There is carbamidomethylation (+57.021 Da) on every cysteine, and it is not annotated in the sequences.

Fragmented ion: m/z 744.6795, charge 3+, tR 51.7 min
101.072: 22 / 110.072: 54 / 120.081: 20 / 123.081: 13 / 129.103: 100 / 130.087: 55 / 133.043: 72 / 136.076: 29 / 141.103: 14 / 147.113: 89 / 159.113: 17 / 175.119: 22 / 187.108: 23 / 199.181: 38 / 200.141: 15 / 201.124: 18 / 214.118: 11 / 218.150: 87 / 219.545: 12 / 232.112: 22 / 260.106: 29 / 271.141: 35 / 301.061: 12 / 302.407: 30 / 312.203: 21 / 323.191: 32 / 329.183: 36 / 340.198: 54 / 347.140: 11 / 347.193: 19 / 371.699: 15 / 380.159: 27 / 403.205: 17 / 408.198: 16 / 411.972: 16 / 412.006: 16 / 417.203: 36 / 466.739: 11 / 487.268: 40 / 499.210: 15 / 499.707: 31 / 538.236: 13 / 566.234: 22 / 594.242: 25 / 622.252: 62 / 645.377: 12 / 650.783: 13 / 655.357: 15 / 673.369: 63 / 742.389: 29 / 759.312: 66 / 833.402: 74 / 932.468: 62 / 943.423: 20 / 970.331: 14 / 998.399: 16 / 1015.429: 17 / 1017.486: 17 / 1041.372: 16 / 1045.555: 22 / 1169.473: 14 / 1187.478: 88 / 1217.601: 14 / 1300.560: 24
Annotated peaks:
147.113	y(1) +K
218.150	y(2) +A
347.193	y(3) +E
622.252	y(5) +CD
759.312	y(6) +H
380.159	y(6) 2+
1015.429	y(8) +QQ
1187.478	y(10) +GD
594.242	y(10) 2+
1300.560	y(11) +L
650.783	y(11) 2+
340.198	b(2) +PK[GG]
487.268	b(3) +F
673.369	b(5) +SV
833.402	b(6) +C
417.203	b(6) 2+
932.468	b(7) +V
466.739	b(7) 2+
1045.555	b(8) +L
1217.601	b(10) +GD
943.423	b(15) 2+
129.103	y(1)-H2O
130.087	y(1)-NH3
200.141	y(2)-H2O
201.124	y(2)-NH3
329.183	y(3)-H2O
998.399	y(8)-NH3
499.210	y(8)-H2O 2+
499.707	y(8)-NH3 2+
1169.473	y(10)-H2O
655.357	b(5)-H2O
408.198	b(6)-H2O 2+
312.203	a(2)
645.377	a(5)
159.113	internal SV-CO
187.108	internal SV
232.112	internal VC-CO
260.106	internal VC
347.140	internal SVC
101.072	Imm-Q
110.072	Imm-H
120.081	Imm-F
133.043	Imm-C(cam)
Leading candidate: PK[GG]FSVCVLGDQQHCDEAK - confident, 99%
PTMs: a diglycine remnant of ubiquitin on K2
Calculated mass: 2231.0099 Da
Precursor mass error: +3.0 ppm
Bonds covered: 12 of 17
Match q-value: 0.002
Protein's organism: Homo sapiens
Observed mass: 2231.017 Da
Stretches of unproven order: P1-K2, S4-V5, G9-D10, C14-D15

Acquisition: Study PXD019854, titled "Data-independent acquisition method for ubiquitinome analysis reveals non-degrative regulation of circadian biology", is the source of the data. The origin of the sample is Homo sapiens. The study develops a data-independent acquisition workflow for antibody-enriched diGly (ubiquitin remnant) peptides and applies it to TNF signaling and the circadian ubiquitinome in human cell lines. Recorded for this sample: strain: U2OS; material: cells; treatment: MG132 (proteasome inhibitor); dose: 10 µM; time: 4 h; medium: DMEM with 10% fetal bovine serum; extract: diGly (K-ε-GG) antibody enrichment; fraction: pool P2. The protease used was trypsin. Instrument: Q Exactive, HCD.